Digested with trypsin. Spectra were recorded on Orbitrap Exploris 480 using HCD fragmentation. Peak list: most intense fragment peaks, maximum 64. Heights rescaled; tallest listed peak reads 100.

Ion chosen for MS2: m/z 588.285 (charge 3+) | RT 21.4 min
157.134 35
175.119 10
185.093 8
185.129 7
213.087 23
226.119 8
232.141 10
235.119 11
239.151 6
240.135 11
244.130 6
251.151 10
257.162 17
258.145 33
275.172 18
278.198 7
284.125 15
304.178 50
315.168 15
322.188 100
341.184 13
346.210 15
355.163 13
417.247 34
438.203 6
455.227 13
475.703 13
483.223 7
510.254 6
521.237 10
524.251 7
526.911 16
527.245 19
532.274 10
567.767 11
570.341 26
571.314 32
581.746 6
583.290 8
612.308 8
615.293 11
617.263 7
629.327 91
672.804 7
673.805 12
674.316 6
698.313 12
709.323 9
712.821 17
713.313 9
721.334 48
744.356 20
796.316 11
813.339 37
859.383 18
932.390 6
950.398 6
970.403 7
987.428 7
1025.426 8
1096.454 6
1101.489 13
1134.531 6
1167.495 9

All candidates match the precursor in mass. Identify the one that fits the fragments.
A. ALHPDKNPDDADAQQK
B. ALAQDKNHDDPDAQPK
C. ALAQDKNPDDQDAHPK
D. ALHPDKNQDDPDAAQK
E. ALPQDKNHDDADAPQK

It is D, ALHPDKNQDDPDAAQK. b and y ions that find a matching peak: 8 for A, 1 for B, 1 for C, 19 for D and 9 for E.

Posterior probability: 99%
Interpreted peaks: [(157.134, "a(2)"), (185.093, "int(PD-CO)"), (185.129, "b(2)"), (213.087, "int(PD)"), (235.119, "int(HP)"), (244.130, "int(DK)"), (251.151, "int(LH)"), (257.162, "y(2)-H2O"), (258.145, "y(2)-NH3"), (275.172, "y(2)"), (284.125, "int(PDA)"), (304.178, "b(3)-H2O"), (315.168, "y(6)^2"), (322.188, "b(3)"), (341.184, "int(PDK)"), (346.210, "y(3)"), (355.163, "int(PDAA)"), (417.247, "y(4)"), (455.227, "int(PDKN)"), (483.223, "int(PDAAQ)"), (510.254, "b(9)^2"), (526.911, "y(14)^3"), (527.245, "y(14)^3 isotope"), (532.274, "y(5)"), (567.767, "b(10)^2"), (583.290, "int(PDKNQ)"), (612.308, "y(6)-NH3"), (615.293, "y(11)^2"), (629.327, "y(6)"), (672.804, "y(12)^2"), (673.805, "b(12)^2"), (698.313, "int(PDKNQD)"), (709.323, "b(13)^2"), (712.821, "y(13)-NH3^2"), (721.334, "y(13)^2"), (744.356, "y(7)"), (859.383, "y(8)"), (1101.489, "y(10)"), (1134.531, "b(10)")]